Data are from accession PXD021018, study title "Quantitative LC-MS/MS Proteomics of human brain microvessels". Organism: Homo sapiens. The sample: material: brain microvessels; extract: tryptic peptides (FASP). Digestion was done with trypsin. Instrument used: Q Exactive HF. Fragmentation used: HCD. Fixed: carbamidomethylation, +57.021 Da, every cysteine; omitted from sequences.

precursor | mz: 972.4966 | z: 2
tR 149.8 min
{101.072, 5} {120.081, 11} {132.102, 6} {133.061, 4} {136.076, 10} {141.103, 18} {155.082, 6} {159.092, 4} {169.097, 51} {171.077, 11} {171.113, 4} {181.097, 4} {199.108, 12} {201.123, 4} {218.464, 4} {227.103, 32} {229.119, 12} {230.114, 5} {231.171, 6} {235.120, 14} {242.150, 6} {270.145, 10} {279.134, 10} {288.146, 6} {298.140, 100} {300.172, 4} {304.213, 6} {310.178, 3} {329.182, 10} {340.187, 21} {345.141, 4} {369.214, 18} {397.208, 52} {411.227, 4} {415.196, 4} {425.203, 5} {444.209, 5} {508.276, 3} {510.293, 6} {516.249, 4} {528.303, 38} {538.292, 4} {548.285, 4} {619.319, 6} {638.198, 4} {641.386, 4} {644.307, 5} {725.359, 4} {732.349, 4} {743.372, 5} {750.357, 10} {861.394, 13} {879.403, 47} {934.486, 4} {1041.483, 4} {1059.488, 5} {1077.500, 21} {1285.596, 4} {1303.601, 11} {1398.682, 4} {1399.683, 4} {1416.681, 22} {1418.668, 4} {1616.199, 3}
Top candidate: HPAELAMEPTPELPAEVL - 0.99
Theoretical neutral mass: 1942.9710 Da; Intensity explained: 57%; Cleavages seen: 10 of 17; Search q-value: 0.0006; Cleavage: one end was not made by the enzyme; Order taken from the database: H1-P2, A3-L5, P9-T10, P11-E12, P14-E16
Annotation: 132.102 (y_1); 231.171 (y_2); 528.303 (y_5); 641.386 (y_6); 235.120 (b_2); 548.285 (b_5); 619.319 (b_6); 750.357 (b_7); 879.403 (b_8); 1077.500 (b_10); 1303.601 (b_12); 1416.681 (b_13); 510.293 (y_5-H2O); 288.146 (b_3-H2O); 732.349 (b_7-H2O); 861.394 (b_8-H2O); 1059.488 (b_10-H2O); 1285.596 (b_12-H2O); 1398.682 (b_13-H2O); 298.140 (int PAE); 340.187 (int PEL); 397.208 (int PAEV); 411.227 (int PAEL); 425.203 (int EPTP); 508.276 (int PELPA); 1399.683 (b_13-H2O iso1)